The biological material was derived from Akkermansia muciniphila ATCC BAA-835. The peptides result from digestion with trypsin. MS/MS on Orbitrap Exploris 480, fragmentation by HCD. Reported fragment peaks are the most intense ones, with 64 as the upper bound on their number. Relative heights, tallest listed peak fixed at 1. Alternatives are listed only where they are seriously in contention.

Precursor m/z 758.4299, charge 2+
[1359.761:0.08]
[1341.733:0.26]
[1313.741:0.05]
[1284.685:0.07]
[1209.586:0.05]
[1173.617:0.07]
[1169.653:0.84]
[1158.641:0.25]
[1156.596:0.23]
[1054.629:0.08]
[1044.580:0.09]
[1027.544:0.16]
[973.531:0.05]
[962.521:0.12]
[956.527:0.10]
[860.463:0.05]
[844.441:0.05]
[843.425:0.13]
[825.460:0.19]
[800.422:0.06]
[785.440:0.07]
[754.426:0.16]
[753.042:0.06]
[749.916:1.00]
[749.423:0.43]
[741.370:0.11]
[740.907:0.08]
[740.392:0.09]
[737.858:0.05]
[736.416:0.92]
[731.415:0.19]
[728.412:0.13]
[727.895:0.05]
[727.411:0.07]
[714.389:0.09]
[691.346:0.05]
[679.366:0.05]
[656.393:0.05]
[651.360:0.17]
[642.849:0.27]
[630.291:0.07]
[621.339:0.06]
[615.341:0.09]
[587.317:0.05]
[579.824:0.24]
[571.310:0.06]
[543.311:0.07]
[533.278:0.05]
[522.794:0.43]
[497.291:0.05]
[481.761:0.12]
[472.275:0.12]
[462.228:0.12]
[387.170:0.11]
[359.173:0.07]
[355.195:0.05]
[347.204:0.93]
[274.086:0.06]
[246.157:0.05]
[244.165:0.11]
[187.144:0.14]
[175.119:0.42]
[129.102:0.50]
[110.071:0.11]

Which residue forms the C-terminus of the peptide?
Arginine, R.

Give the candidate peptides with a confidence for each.
1) TLKEALELRDTAR | 99%

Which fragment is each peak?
{"y1": 175.119, "y2": 246.157, "y3": 347.204, "y4": 462.228, "y6": 731.415, "y7": 860.463, "y8": 973.531, "y9": 1044.580, "y9(2+)": 522.794, "y10": 1173.617, "y10(2+)": 587.317, "y11(2+)": 651.360, "b4": 472.275, "b5": 543.311, "b6": 656.393, "b7": 785.440, "b9": 1054.629, "b10": 1169.653, "b12": 1341.733, "y6-NH3": 714.389, "y7-NH3": 843.425, "y8-NH3": 956.527, "y9-NH3": 1027.544, "y10-NH3": 1156.596, "y11-NH3": 1284.685, "y11-NH3(2+)": 642.849, "a2": 187.144, "a12": 1313.741, "p-H2O(2+)": 749.423, "p-NH3(2+)": 749.916}

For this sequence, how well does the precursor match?
The theoretical value, m/z 758.4281, yields a relative error of +2.4 ppm.

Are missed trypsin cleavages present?
Yes, 2: after K3 and R9.

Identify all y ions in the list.
y1, y2, y3, y4, y6, y7, y8, y9, y10 and y11.

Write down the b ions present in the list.
b4, b5, b6, b7, b9, b10 and b12.